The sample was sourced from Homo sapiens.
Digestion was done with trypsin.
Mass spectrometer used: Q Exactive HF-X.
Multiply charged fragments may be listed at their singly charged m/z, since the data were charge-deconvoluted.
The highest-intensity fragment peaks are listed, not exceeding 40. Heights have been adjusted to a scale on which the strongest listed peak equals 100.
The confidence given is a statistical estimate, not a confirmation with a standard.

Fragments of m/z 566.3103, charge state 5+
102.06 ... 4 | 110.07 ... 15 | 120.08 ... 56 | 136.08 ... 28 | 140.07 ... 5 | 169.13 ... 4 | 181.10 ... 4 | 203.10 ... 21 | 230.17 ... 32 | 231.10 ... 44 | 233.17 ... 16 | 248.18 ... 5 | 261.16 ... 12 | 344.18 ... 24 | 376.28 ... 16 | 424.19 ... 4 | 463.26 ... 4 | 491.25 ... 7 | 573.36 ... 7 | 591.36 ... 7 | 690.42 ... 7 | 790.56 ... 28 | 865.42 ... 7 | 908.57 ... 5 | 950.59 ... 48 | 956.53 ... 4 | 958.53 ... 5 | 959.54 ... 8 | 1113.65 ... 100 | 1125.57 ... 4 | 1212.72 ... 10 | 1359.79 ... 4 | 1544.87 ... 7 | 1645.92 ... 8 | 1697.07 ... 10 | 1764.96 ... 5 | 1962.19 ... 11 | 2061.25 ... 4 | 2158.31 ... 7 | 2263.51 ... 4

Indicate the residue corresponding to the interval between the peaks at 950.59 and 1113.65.
The step is 163.06; tyrosine (Y) has residue mass 163.06 and matches it.

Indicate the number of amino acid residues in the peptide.
A total of 21 residues.

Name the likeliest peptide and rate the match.
TELFIAAEGIHTGQFVYC(cam)GK(tmt)K(tmt) (prob. 0.99)

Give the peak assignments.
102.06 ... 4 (immonium E) | 110.07 ... 15 (immonium H) | 120.08 ... 56 (immonium F) | 136.08 ... 28 (immonium Y) | 140.07 ... 5 (?) | 169.13 ... 4 (?) | 181.10 ... 4 (?) | 203.10 ... 21 (a2) | 230.17 ... 32 (intact tag) | 231.10 ... 44 (b2) | 233.17 ... 16 (internal-LF-28) | 248.18 ... 5 (?) | 261.16 ... 12 (internal-LF) | 344.18 ... 24 (b3) | 376.28 ... 16 (y1) | 424.19 ... 4 (internal-HTGQ) | 463.26 ... 4 (a4) | 491.25 ... 7 (b4) | 573.36 ... 7 (?) | 591.36 ... 7 (?) | 690.42 ... 7 (?) | 790.56 ... 28 (y3) | 865.42 ... 7 (?) | 908.57 ... 5 (?) | 950.59 ... 48 (y4) | 956.53 ... 4 (?) | 958.53 ... 5 (?) | 959.54 ... 8 (?) | 1113.65 ... 100 (y5) | 1125.57 ... 4 (?) | 1212.72 ... 10 (y6) | 1359.79 ... 4 (y7) | 1544.87 ... 7 (y9) | 1645.92 ... 8 (y10) | 1697.07 ... 10 (?) | 1764.96 ... 5 (y11-18) | 1962.19 ... 11 (?) | 2061.25 ... 4 (?) | 2158.31 ... 7 (?) | 2263.51 ... 4 (?)

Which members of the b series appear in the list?
b2, b3 and b4.

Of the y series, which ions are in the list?
y1, y3, y4, y5, y6, y7, y9 and y10.